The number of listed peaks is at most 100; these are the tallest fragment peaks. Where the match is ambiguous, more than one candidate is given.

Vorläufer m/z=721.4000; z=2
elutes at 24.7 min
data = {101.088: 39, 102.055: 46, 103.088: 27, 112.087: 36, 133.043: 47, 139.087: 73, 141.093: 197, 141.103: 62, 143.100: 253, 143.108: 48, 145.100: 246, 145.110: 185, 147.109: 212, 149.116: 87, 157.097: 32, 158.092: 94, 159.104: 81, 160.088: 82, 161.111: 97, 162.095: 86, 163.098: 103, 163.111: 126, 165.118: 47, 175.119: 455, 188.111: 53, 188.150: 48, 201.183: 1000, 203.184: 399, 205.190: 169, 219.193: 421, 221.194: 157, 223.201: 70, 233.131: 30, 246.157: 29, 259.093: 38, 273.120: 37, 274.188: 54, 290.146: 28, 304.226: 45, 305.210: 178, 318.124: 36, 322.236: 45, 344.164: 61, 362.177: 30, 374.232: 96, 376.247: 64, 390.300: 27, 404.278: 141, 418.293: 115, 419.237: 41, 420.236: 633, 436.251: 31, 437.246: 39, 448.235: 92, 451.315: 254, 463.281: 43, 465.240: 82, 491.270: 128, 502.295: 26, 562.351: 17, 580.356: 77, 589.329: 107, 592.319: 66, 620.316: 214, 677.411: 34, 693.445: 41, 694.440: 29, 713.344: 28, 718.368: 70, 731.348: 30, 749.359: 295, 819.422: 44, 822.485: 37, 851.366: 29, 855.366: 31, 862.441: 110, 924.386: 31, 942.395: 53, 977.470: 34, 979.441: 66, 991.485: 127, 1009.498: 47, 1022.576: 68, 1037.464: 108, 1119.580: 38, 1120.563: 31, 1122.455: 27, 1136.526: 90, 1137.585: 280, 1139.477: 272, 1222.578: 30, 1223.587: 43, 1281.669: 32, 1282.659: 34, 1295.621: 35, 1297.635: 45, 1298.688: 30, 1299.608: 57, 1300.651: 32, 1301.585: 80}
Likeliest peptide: [iTRAQ8plex]-DAEELEK[iTRAQ8plex]
Match probability: 99%
Calculated mass: 1440.7921 Da | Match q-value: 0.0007 | Protein: Spectrin alpha chain, non-erythrocytic 1 (SPTAN1, Q13813) | Residues: 52-58 | Precursor neutral mass: 1440.785 Da | Residues the ladder does not order: none
Peak annotations: 420.236 b1 | 749.359 b4 | 451.315 y1 | 620.316 b3 | 305.210 whole tag | 491.270 b2 | 991.485 b6 | 862.441 b5 | 580.356 y2 | 592.319 a3 | 102.055 E immonium | 463.281 a2 | 693.445 y3 | 822.485 y4 | 731.348 b4-H2O | 562.351 y2-H2O

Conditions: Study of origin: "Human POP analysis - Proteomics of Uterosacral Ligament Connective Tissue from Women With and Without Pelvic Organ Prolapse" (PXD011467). Organism: Homo sapiens. Sample details: material: uterosacral ligament connective tissue. The sample was digested using trypsin. The instrument used was Q Exactive.